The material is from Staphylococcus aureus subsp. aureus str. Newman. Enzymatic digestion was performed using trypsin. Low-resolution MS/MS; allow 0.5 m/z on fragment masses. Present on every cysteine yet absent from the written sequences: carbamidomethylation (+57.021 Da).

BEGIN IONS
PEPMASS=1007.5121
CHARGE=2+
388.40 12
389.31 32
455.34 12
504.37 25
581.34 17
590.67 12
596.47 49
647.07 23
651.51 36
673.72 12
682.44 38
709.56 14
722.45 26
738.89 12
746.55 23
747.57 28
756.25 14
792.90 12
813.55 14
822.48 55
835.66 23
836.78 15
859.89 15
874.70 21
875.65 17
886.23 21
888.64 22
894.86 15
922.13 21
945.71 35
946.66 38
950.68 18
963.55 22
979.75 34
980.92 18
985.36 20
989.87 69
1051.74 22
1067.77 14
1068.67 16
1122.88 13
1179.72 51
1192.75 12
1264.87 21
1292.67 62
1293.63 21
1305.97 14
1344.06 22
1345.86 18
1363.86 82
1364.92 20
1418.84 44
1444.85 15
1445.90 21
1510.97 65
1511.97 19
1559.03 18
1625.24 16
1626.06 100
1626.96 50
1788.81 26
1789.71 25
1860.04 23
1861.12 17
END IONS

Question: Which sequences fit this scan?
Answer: GGMALR(+10)PEQTQLAFDYAK(+8) (near certain, 99%)

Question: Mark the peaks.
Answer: 1626.06 [b15], 1363.86 [b13], 1510.97 [b14], 1292.67 [b12], 822.48 [b8], 1179.72 [b11], 1626.96 [b15 iso1], 596.47 [b6], 1418.84 [y12], 682.44 [b13^2+], 651.51 [y5], 389.31 [y3], 1788.81 [b16], 722.45 [y6], 504.37 [y4], 1789.71 [b16 iso1], 647.07 [b12^2+], 835.66 [y7], 1860.04 [b17], 963.55 [y8], 1051.74 [b10], 1293.63 [b12 iso1], 1364.92 [b13 iso1], 1511.97 [b14 iso1], 950.68 [b9], 1345.86 [b13-18], 1861.12 [b17 iso1], 836.78 [y7 iso1], 813.55 [b15^2+], 756.25 [b14^2+], 590.67 [b11^2+], 1192.75 [y10]

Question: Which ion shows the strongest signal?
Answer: The peak at m/z 1626.06 comes from b15, that is, the first 15 residues (GGMALRPEQTQLAFD), charge 1+.

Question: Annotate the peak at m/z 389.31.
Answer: The peak at m/z 389.31 is y3: the last 3 residues (YAK), charge 1+.

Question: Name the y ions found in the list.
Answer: y3, y4, y5, y6, y7, y8, y10 and y12.